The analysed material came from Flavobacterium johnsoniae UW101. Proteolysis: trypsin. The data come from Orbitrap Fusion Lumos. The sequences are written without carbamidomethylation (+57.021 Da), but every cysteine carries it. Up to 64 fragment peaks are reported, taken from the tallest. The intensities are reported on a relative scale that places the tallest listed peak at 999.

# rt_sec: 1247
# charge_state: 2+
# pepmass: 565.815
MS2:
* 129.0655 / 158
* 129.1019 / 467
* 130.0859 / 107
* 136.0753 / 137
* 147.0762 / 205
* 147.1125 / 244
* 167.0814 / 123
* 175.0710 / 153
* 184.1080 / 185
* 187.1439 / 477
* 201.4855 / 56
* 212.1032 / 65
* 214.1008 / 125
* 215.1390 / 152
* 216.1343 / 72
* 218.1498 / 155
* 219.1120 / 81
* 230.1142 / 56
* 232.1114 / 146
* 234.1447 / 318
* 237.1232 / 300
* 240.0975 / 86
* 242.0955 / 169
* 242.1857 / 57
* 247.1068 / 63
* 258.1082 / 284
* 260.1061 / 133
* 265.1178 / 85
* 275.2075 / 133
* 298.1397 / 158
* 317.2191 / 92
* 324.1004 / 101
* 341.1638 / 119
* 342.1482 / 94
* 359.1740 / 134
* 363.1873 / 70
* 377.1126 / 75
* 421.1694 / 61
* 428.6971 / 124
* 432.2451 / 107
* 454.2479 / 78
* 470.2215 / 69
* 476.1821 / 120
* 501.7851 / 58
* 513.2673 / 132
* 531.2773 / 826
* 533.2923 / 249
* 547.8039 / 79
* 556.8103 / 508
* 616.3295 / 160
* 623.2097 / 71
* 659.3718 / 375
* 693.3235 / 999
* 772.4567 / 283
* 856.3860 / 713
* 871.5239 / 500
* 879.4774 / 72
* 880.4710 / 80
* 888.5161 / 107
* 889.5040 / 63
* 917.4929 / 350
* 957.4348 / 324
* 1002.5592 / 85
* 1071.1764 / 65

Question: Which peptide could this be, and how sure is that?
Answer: QMVLKPAESK
P(correct): 99%

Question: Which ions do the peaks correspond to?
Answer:
147.1125	y1
234.1447	y2
363.1873	y3
531.2773	y5
659.3718	y6
772.4567	y7
871.5239	y8
1002.5592	y9
501.7851	y9^2
260.1061	b2
359.1740	b3
129.1019	y1-H2O
130.0859	y1-NH3
216.1343	y2-H2O
513.2673	y5-H2O
242.0955	b2-H2O
341.1638	b3-H2O
342.1482	b3-NH3
454.2479	b4-H2O
879.4774	b8-H2O
232.1114	a2
556.8103	precursor-H2O^2
298.1397	internal PAE
Further peaks fit a co-eluting peptide: SSTYCTDVAK, 2+, precursor 566.25. Ions: b2 175.0710, y2 218.1498, y3 317.2191, y4 432.2451, y5 533.2923, y6 693.3235, y7 856.3860, y8 957.4348